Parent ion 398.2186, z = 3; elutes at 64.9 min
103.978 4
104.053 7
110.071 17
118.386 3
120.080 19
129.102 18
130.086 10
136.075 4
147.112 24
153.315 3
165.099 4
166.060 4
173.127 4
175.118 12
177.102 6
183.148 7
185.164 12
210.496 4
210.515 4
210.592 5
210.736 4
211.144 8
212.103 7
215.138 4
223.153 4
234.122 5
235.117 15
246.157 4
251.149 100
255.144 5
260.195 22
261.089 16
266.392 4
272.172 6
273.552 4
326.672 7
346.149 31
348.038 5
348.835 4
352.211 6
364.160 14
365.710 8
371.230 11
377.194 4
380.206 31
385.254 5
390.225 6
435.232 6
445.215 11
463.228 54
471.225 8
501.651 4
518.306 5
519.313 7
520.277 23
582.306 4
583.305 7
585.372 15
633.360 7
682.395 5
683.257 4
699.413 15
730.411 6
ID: HPEVPLMEIK - 99%
Precursor mass error: +1.5 ppm
Organism: Marchantia polymorpha
Observed mass: 1191.634 Da
Order not fixed by the main ion series: H1-P2, M7-E8
Fragment annotation: y1 (147.112); y2 (260.195); y4 (520.277); y5 (633.360); y6 (730.411); y6²⁺ (365.710); b2 (235.117); b3 (364.160); b4 (463.228); y1-H2O (129.102); y1-NH3 (130.086); y3-H2O (371.230); b3-H2O (346.149); b4-H2O (445.215); a4 (435.232); int(PLME) (471.225); M immonium (104.053); H immonium (110.071)

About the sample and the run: The material is from Marchantia polymorpha. Experimental condition: run type: fraction series; material: thallus with rhizoids; pooled conditions: Tak-1, Tak-2, Mpfer-1, Mpmri-1; extract: strong cation exchange fractionation; fraction: SCX fraction 8. The enzyme used for digestion was trypsin. Acquisition details: instrument Q Exactive Plus, fragmentation HCD.